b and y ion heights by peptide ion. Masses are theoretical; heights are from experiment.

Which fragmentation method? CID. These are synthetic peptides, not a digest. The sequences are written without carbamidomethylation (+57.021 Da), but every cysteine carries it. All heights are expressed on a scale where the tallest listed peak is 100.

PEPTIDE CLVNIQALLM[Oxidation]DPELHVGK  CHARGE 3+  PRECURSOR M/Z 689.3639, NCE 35
```text
896.985 (100%) "y16++"
847.451 (45%) "y15++"
733.887 (15%) "y13++"
577.797 (15%) "y10++"
779.441 (15%) "y7+"
373.190 (12%) "b3+"
882.445 (12%) "b15++"
274.122 (10%) "b2+"
790.429 (10%) "y14++"
894.468 (9%) "y8+"
390.224 (8%) "y7++"
1041.503 (8%) "y9+"
799.413 (7%) "b7+"
912.497 (6%) "b8+"
600.317 (6%) "b5+"
634.339 (6%) "y11++"
521.255 (5%) "y9++"
931.979 (5%) "b16++"
440.262 (4%) "y4+"
960.490 (4%) "b17++"
1287.644 (4%) "b11+"
953.527 (3%) "y17++"
728.376 (3%) "b6+"
447.738 (3%) "y8++"
487.233 (3%) "b4+"
1267.672 (2%) "y11+"
303.203 (2%) "y3+"
1154.587 (1%) "y10+"
204.134 (1%) "y2+"
1025.581 (1%) "b9+"
1172.617 (1%) "b10+"
682.388 (1%) "y6+"
1513.739 (1%) "b13+"
277.176 (1%) "y5++"
1338.709 (1%) "y12+"
```

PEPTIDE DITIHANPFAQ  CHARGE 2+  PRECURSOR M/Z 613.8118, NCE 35
```text
765.389 (100%) "b7+"
462.235 (93%) "y4+"
1080.547 (86%) "b10+"
1009.510 (48%) "b9+"
540.777 (26%) "b10++"
218.114 (15%) "y2+"
998.505 (10%) "y9+"
499.756 (8%) "y9++"
784.374 (6%) "y7+"
862.442 (5%) "b8+"
651.346 (4%) "b6+"
505.259 (4%) "b9++"
576.278 (4%) "y5+"
580.309 (4%) "b5+"
647.315 (3%) "y6+"
365.182 (3%) "y3+"
897.458 (3%) "y8+"
229.118 (2%) "b2+"
330.166 (2%) "b3+"
431.725 (1%) "b8++"
556.298 (1%) "y10++"
443.250 (1%) "b4+"
449.233 (1%) "y8++"
1111.589 (1%) "y10+"
```

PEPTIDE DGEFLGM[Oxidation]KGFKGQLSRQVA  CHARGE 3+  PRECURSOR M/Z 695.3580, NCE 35
```text
761.912 (100%) "y14++"
642.308 (93%) "b12++"
659.883 (80%) "y12++"
818.454 (64%) "y15++"
858.479 (56%) "y8+"
762.879 (36%) "b14++"
560.315 (30%) "y5+"
613.797 (23%) "b11++"
562.251 (20%) "b5+"
619.272 (20%) "b6+"
449.167 (20%) "b4+"
302.098 (17%) "b3+"
948.475 (16%) "b17++"
801.458 (16%) "y7+"
567.325 (15%) "y10++"
1098.492 (15%) "b10+"
493.791 (13%) "y9++"
884.446 (12%) "b16++"
733.401 (12%) "y13++"
401.233 (10%) "y7++"
951.424 (10%) "b9+"
473.283 (9%) "y4+"
998.009 (8%) "b18++"
956.509 (8%) "y17++"
986.574 (8%) "y9+"
806.395 (8%) "b15++"
894.403 (7%) "b8+"
766.308 (7%) "b7+"
317.182 (6%) "y3+"
1190.664 (6%) "y11+"
476.216 (5%) "b9++"
1226.587 (4%) "b11+"
337.203 (4%) "y6++"
1133.643 (4%) "y10+"
706.337 (3%) "b13++"
237.145 (2%) "y4++"
1318.759 (1%) "y12+"
1611.784 (1%) "b15+"
1283.609 (1%) "b12+"
1411.667 (1%) "b13+"
```

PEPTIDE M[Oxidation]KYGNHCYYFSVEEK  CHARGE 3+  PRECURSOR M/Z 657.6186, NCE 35
```text
848.350 (100%) "b13++"
848.359 (100%) "y13++"
738.317 (34%) "y11++"
738.367 (34%) "y6+"
901.430 (33%) "y7+"
1064.494 (28%) "y8+"
617.244 (23%) "b9++"
591.298 (20%) "y5+"
612.766 (20%) "y9++"
535.713 (18%) "b8++"
454.181 (18%) "b7++"
276.138 (15%) "b2+"
276.155 (15%) "y2+"
747.324 (14%) "b6+"
766.827 (13%) "y12++"
912.871 (12%) "b14++"
690.779 (11%) "b10++"
681.295 (8%) "y10++"
1224.524 (8%) "y9+"
783.829 (7%) "b12++"
374.166 (6%) "b6++"
439.201 (6%) "b3+"
610.265 (6%) "b5+"
504.266 (5%) "y4+"
734.295 (4%) "b11++"
296.153 (4%) "y5++"
369.687 (4%) "y6++"
405.198 (3%) "y3+"
907.355 (3%) "b7+"
496.222 (2%) "b4+"
1070.418 (1%) "b8+"
532.750 (1%) "y8++"
451.219 (1%) "y7++"
220.104 (1%) "b3++"
203.103 (1%) "y3++"
305.636 (1%) "b5++"
1361.583 (1%) "y10+"
1380.550 (1%) "b10+"
1695.693 (1%) "b13+"
1695.711 (1%) "y13+"
```